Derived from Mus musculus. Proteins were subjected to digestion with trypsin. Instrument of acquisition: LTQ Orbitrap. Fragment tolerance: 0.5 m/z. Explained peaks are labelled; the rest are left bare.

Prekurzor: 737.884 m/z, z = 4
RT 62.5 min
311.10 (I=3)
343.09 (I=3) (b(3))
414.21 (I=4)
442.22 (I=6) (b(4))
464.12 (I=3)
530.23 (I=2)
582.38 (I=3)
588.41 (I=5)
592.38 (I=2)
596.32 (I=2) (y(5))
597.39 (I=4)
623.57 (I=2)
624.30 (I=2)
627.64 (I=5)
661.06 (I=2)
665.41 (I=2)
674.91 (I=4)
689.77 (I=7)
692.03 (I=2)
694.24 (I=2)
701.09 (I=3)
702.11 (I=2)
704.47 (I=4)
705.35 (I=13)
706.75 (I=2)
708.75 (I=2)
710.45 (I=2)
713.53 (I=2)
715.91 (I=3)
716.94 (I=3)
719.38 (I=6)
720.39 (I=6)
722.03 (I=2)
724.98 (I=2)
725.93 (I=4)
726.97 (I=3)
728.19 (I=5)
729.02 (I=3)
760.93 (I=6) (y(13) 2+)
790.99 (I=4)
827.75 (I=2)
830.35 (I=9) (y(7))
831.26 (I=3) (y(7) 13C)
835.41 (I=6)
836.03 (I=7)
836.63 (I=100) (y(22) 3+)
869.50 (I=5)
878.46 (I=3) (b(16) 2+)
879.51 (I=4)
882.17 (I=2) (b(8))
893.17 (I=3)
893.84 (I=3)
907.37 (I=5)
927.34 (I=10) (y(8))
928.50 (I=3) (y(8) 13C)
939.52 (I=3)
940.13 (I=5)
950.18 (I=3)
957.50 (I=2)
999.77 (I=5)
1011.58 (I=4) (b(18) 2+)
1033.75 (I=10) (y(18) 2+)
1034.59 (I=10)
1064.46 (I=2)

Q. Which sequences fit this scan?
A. MPNVPNTQPAIMK[Label:13C(6)]PTEEHPAYTQITK[Label:13C(6)], probability 99%